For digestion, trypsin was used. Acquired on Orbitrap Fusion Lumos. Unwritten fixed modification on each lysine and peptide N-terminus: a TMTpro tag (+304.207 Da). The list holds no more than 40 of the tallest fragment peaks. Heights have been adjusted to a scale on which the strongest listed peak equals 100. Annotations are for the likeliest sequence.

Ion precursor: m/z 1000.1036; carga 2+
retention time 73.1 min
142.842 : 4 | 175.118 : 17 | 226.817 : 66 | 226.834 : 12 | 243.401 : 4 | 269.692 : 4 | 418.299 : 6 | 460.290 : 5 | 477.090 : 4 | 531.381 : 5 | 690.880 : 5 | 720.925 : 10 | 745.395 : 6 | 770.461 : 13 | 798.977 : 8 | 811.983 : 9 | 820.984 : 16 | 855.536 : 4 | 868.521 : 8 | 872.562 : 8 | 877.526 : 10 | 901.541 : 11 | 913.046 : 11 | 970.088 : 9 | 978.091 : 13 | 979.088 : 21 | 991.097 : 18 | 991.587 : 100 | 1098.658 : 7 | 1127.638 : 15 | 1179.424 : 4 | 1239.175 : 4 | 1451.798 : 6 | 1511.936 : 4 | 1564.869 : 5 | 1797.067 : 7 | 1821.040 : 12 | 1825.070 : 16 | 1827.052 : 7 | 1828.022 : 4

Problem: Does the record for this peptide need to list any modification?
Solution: None to report.

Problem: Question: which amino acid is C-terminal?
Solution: Arginine (R)

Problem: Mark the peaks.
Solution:
- precursor-NH3^2+, 991.587
- precursor-H2O^2+, 991.097
- y1, 175.118
- b15, 1825.070
- b13^2+, 820.984
- y11, 1127.638
- b12^2+, 770.461
- y9, 901.541
- b15^2+, 913.046
- b11^2+, 720.925
- b14^2+, 877.526
- b13-H2O^2+, 811.983
- b14-H2O^2+, 868.521
- b5, 872.562
- b7, 1098.658
- y14-NH3, 1451.798
- b1, 418.299
- y15-NH3, 1564.869
- y13-NH3^2+, 690.880
- y4, 460.290
- b2, 531.381
- b5-NH3, 855.536

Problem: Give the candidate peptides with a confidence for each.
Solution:
- LLANRPESALAVTLAR: confident

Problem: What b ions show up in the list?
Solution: b1, b2, b5, b7, b11, b12, b13, b14 and b15.

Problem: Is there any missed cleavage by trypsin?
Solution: None were missed.

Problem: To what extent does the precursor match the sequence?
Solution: With a calculated m/z of 1000.1028, the error comes to +0.8 ppm.

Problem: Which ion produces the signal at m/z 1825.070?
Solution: At m/z 1825.070: b15, corresponding to the first 15 residues (LLANRPESALAVTLA), charge 1+.